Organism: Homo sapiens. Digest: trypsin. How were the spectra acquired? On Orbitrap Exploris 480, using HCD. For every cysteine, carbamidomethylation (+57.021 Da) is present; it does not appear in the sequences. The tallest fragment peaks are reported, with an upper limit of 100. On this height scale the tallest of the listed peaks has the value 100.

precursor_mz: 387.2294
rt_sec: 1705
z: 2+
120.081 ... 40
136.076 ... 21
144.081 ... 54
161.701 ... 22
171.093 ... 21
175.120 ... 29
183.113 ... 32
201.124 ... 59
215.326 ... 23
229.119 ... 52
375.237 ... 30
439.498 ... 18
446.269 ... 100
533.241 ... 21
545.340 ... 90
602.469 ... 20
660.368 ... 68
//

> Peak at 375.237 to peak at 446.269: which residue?
The difference is 71.032, which corresponds to alanine (A), residue mass 71.037.

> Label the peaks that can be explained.
175.12	y1 +R
375.24	y3 +SL
446.27	y4 +A
545.34	y5 +V
660.37	y6 +D
229.12	b2 +LD
201.12	a2

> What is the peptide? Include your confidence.
LDVASLR
Confidence: 0.99

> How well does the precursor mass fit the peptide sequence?
Calculation gives m/z 387.2294, hence an error of -0.1 ppm.

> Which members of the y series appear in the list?
y1, y3, y4, y5 and y6.

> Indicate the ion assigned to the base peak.
m/z 446.269 is identified as y4, representing the last 4 residues (ASLR), charge 1+.

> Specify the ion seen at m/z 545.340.
The annotation at m/z 545.340 is y5, which stands for the last 5 residues (VASLR), charge 1+.